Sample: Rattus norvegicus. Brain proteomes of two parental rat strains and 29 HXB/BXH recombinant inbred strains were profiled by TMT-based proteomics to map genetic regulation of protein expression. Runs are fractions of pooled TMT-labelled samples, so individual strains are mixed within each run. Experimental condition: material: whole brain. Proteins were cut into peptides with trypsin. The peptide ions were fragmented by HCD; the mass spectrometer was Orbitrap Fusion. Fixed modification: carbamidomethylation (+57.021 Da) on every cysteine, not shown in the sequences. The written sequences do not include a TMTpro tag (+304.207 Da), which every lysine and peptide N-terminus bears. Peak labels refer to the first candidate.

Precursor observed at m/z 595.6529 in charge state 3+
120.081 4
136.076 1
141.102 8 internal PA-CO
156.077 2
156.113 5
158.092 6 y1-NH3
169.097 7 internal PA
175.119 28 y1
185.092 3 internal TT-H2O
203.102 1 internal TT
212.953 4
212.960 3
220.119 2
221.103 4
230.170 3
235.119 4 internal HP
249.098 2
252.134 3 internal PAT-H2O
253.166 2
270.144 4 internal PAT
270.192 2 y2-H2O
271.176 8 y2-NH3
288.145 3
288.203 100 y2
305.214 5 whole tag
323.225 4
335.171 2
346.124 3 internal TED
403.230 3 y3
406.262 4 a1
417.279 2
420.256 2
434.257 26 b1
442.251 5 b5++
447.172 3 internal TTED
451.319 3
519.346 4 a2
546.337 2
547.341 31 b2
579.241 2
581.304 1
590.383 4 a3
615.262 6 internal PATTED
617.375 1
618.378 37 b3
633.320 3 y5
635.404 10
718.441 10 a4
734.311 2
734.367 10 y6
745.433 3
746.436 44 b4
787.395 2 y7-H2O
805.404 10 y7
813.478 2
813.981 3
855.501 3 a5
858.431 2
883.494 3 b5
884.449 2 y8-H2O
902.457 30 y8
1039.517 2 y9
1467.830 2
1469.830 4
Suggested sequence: ELAQHPATTEDIR
Estimated confidence: 99%
Calculated monoisotopic mass: 1783.9389 Da
Error: -1.1 ppm
Matched intensity: 84%
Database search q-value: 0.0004
Protein's organism: Rattus norvegicus
Neutral mass: 1783.937 Da